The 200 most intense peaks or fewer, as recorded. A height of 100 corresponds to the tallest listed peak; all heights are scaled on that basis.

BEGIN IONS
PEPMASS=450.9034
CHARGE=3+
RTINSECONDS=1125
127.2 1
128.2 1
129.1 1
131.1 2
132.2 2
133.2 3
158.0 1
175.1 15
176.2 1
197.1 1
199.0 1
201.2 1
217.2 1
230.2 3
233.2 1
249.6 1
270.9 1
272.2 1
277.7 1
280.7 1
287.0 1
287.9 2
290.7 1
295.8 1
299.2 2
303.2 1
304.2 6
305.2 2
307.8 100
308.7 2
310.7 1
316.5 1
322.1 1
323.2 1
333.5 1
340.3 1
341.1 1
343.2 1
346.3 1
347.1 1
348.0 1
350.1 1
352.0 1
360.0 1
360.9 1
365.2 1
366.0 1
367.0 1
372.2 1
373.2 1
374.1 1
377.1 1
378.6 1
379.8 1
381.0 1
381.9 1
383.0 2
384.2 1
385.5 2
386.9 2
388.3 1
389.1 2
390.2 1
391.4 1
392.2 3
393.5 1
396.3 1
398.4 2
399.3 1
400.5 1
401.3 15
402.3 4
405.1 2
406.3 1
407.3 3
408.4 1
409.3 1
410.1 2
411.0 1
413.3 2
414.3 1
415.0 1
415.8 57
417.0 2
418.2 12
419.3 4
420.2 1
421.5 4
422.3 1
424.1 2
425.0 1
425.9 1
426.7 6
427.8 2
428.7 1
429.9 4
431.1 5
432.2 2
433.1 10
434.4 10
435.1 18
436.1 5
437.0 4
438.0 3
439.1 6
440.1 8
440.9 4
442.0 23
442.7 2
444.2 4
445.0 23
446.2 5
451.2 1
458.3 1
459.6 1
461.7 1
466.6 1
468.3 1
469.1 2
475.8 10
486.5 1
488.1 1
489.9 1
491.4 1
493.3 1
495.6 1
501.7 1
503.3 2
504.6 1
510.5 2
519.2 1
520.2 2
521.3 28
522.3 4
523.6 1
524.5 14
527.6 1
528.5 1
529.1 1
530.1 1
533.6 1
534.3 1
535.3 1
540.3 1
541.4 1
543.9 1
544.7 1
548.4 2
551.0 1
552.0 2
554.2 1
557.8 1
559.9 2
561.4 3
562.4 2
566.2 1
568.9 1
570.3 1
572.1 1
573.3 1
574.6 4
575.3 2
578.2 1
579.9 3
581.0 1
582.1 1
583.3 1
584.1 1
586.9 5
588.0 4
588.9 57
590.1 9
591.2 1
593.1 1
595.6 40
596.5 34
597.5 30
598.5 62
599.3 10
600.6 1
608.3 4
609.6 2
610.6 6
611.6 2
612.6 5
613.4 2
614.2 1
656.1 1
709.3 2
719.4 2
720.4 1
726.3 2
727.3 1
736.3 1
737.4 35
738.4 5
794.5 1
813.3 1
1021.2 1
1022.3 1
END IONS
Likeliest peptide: [TMTpro]-SESEGRPER [very high, 99%]
Chemical formula: C48[13C]7H92N16[15N]2O21 | Precursor error: +1.8 ppm | Backbone bonds with an ion: 7 of 8 | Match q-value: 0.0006 | Source protein: Rho guanine nucleotide exchange factor TIAM1 (TIAM1, Q13009) | Residues: 1363-1371 | Organism: Homo sapiens
Matched peaks: 175.1 = y1 +R, 304.2 = y2 +E, 401.3 = y3 +P, 307.8 = y5 2+ +GR, 415.8 = y7 2+ +SE, 392.2 = b1 +[TMTpro]-S, 521.3 = b2 +E, 608.3 = b3 +S, 737.4 = b4 +E, 475.8 = b6 2+ +GR, 524.5 = b7 2+ +P, 588.9 = b8 2+ +E, 726.3 = y6-NH3, 503.3 = b2-H2O, 445.0 = precursor-H2O 3+, 402.3 = y3 iso1, 522.3 = b2 iso1, 727.3 = y6-NH3 iso1, 738.4 = b4 iso1

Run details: The sample is from Homo sapiens. The sample: strain: neuroblastoma cell line expressing inducible ALK-BirA*; material: cells; extract: streptavidin pull-down of biotinylated proteins. The protease here was trypsin. Spectra were acquired by CID fragmentation; the instrument was Orbitrap Fusion Lumos. The fragment scans are low resolution (about ±0.5 m/z).